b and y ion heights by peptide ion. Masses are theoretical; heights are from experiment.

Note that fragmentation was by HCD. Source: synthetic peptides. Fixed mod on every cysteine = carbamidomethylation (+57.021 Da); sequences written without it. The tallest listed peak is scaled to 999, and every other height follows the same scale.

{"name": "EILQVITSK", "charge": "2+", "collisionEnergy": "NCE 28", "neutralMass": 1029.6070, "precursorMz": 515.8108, "ions": [[788.488, 999, "y7"], [547.345, 909, "y5"], [675.404, 761, "y6"], [448.277, 540, "y4"], [335.193, 523, "y3"], [394.747, 364, "y7++"], [243.134, 342, "b2"], [338.205, 312, "y6++"], [234.145, 168, "y2"], [147.113, 59, "y1"], [356.218, 35, "b3"], [484.277, 35, "b4"], [583.345, 32, "b5"], [901.572, 18, "y8"], [451.289, 17, "y8++"], [696.429, 8, "b6"], [224.642, 2, "y4++"]]}

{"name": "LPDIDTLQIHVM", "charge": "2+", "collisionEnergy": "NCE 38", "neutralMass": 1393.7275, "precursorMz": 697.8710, "ions": [[386.186, 999, "y3"], [326.171, 937, "b3"], [896.472, 240, "b8"], [499.270, 202, "y4"], [211.144, 189, "b2"], [627.328, 184, "y5"], [956.487, 181, "y8"], [655.330, 168, "b6"], [249.127, 134, "y2"], [1184.598, 127, "y10"], [841.460, 119, "y7"], [554.282, 117, "b5"], [740.412, 110, "y6"], [1069.571, 99, "y9"], [641.329, 77, "y11++"], [439.255, 74, "b4"], [150.058, 56, "y1"], [768.414, 47, "b7"], [573.811, 45, "b10++"], [1009.556, 42, "b9"], [1281.651, 22, "y11"]]}

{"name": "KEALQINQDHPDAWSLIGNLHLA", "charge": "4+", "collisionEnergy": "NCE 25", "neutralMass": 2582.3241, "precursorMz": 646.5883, "ions": [[624.346, 999, "y6"], [923.958, 685, "b16++"], [867.416, 609, "b15++"], [737.430, 403, "y7"], [369.219, 199, "y7++"], [823.900, 184, "b14++"], [730.860, 144, "b13++"], [340.198, 100, "y3"], [567.325, 100, "y5"], [425.761, 36, "y8++"], [695.341, 31, "b12++"], [453.282, 31, "y4"], [549.602, 28, "b14+++"], [578.613, 27, "b15+++"], [937.547, 26, "y9"], [203.139, 24, "y2"], [312.677, 24, "y6++"], [980.500, 23, "b17++"], [637.828, 17, "b11++"], [570.325, 16, "b5"], [1177.596, 13, "b10"], [284.166, 12, "y5++"], [683.409, 12, "b6"], [258.145, 10, "b2"], [442.266, 9, "b4"]]}

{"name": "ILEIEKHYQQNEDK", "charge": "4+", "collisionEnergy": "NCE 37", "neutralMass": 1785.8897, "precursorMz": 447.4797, "ions": [[147.113, 999, "y1"], [262.140, 907, "y2"], [924.406, 583, "y7"], [531.236, 509, "y8++"], [1061.465, 404, "y8"], [505.225, 389, "y4"], [633.284, 269, "y5"], [227.175, 250, "b2"], [761.342, 225, "y6"], [595.283, 223, "y9++"], [716.347, 171, "y11++"], [391.182, 152, "y3"], [659.805, 149, "y10++"], [356.218, 112, "b3"], [780.868, 104, "y12++"], [1189.560, 69, "y9"], [1318.602, 49, "y10"]]}

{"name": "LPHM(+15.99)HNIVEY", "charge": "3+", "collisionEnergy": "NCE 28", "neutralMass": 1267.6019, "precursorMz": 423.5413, "ions": [[373.674, 999, "b6++"], [430.216, 979, "b7++"], [182.081, 809, "y1"], [479.750, 229, "b8++"], [746.340, 114, "b6"], [544.271, 93, "b9++"], [859.424, 62, "b7"], [211.144, 44, "b2"], [632.297, 29, "b5"], [316.652, 17, "b5++"], [348.203, 16, "b3"], [958.493, 15, "b8"], [495.238, 12, "b4"]]}

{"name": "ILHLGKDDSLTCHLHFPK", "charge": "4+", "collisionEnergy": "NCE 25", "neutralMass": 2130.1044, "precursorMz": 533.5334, "ions": [[635.653, 999, "y16+++"], [589.966, 292, "y15+++"], [673.347, 254, "y17+++"], [364.234, 163, "b3"], [552.272, 158, "y14+++"], [227.175, 156, "b2"], [620.319, 138, "y10++"], [629.989, 131, "b16+++"], [446.748, 112, "b8++"], [520.261, 97, "y8++"], [244.166, 95, "y2"], [528.293, 86, "y4"], [580.966, 69, "b15+++"], [677.832, 65, "y11++"], [535.280, 61, "b14+++"], [735.346, 56, "y12++"], [391.234, 50, "y3"], [497.586, 47, "b13+++"], [389.235, 46, "b7++"], [576.803, 40, "y9++"], [641.377, 39, "y5"], [147.113, 36, "y1"], [331.721, 34, "b6++"], [827.904, 30, "y14++"], [490.264, 27, "b9++"], [884.446, 26, "y15++"], [321.192, 26, "y5++"], [745.875, 25, "b13++"], [870.946, 23, "b15++"], [662.340, 23, "b17+++"], [546.806, 18, "b10++"], [469.737, 16, "y7++"], [778.436, 13, "y6"], [490.566, 11, "y12+++"], [264.650, 9, "y4++"]]}

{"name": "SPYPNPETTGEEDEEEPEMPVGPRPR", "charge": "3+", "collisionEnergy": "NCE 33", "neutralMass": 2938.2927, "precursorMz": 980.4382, "ions": [[1191.032, 999, "y21++"], [1296.580, 774, "y23++"], [185.092, 439, "b2"], [1077.984, 280, "y19++"], [761.870, 250, "y13++"], [568.306, 236, "y10++"], [976.936, 205, "y17++"], [348.155, 204, "b3"], [1248.053, 185, "y22++"], [1027.460, 175, "y18++"], [1378.111, 129, "y24++"], [1135.604, 124, "y10"], [1142.505, 96, "y20++"], [883.904, 92, "y15++"], [455.258, 91, "y8++"], [632.827, 88, "y11++"], [909.509, 84, "y8"], [778.468, 74, "y7"], [272.172, 69, "y2"], [559.251, 60, "b5"], [389.738, 60, "y7++"], [1522.732, 60, "y13"], [819.383, 58, "y14++"], [697.348, 37, "y12++"], [445.208, 36, "b4"], [948.426, 36, "y16++"], [582.347, 33, "y5"], [1264.647, 33, "y11"], [525.326, 30, "y4"], [1173.506, 29, "b11"], [175.119, 28, "y1"], [1393.689, 17, "y12"], [291.677, 15, "y5++"], [785.346, 14, "b7"], [886.394, 11, "b8"], [681.415, 8, "y6"]]}

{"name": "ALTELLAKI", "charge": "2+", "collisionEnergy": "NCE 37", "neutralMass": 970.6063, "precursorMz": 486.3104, "ions": [[260.197, 999, "y2"], [185.128, 777, "b2"], [331.234, 644, "y3"], [787.492, 324, "y7"], [557.402, 320, "y5"], [444.318, 280, "y4"], [132.102, 241, "y1"], [415.219, 241, "b4"], [528.303, 155, "b5"], [686.445, 135, "y6"], [286.176, 125, "b3"]]}

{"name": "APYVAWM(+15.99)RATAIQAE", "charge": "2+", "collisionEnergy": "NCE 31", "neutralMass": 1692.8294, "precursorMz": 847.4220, "ions": [[332.160, 999, "b3"], [431.229, 750, "b4"], [169.097, 602, "b2"], [1347.688, 485, "b12"], [148.060, 473, "y1"], [582.287, 410, "b10++"], [1234.604, 399, "b11"], [1263.615, 386, "y11"], [347.156, 363, "y3"], [617.805, 351, "b11++"], [219.098, 342, "y2"], [502.266, 320, "b5"], [1192.578, 286, "y10"], [738.377, 233, "b13++"], [1163.567, 204, "b10"], [859.463, 181, "y8"], [1006.499, 144, "y9"], [1362.683, 133, "y12"], [674.348, 112, "b12++"], [1062.519, 101, "b9"], [460.240, 97, "y4"], [991.482, 94, "b8"], [703.362, 92, "y7"], [688.345, 89, "b6"], [531.763, 84, "b9++"], [1525.747, 77, "y13"], [773.895, 66, "b14++"], [496.245, 58, "b8++"], [531.277, 52, "y5"], [835.381, 48, "b7"], [1475.746, 48, "b13"], [811.903, 37, "y14++"]]}

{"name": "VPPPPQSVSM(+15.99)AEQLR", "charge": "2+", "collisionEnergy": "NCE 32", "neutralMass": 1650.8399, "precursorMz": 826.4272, "ions": [[728.367, 999, "y13++"], [776.893, 973, "y14++"], [679.840, 916, "y12++"], [1455.726, 461, "y13"], [197.128, 324, "b2"], [1358.673, 219, "y12"], [1261.620, 167, "y11"], [631.314, 167, "y11++"], [294.181, 82, "b3"], [1036.509, 50, "y9"], [1036.513, 50, "b10"], [850.409, 44, "y7"], [175.119, 41, "y1"], [391.234, 31, "b4"], [416.262, 30, "y3"], [616.341, 26, "y5"], [616.345, 26, "b6"], [488.287, 26, "b5"], [949.477, 20, "y8"], [1164.568, 14, "y10"], [288.203, 13, "y2"], [545.304, 12, "y4"], [763.377, 10, "y6"], [582.788, 9, "y10++"]]}

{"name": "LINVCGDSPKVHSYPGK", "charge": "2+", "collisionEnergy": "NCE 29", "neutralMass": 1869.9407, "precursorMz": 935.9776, "ions": [[301.187, 999, "y3"], [341.218, 611, "b3"], [1431.669, 437, "y13"], [822.894, 393, "y15++"], [1570.768, 310, "b14"], [1271.638, 264, "y12"], [1099.589, 234, "y10"], [227.175, 205, "b2"], [688.341, 204, "y6"], [716.338, 185, "y13++"], [1012.557, 165, "y9"], [1530.737, 143, "y14"], [440.287, 135, "b4"], [464.250, 132, "y4"], [551.282, 130, "y5"], [1320.673, 102, "b12"], [1214.616, 101, "y11"], [765.872, 96, "y14++"], [1183.614, 90, "b11"], [772.366, 84, "b7"]]}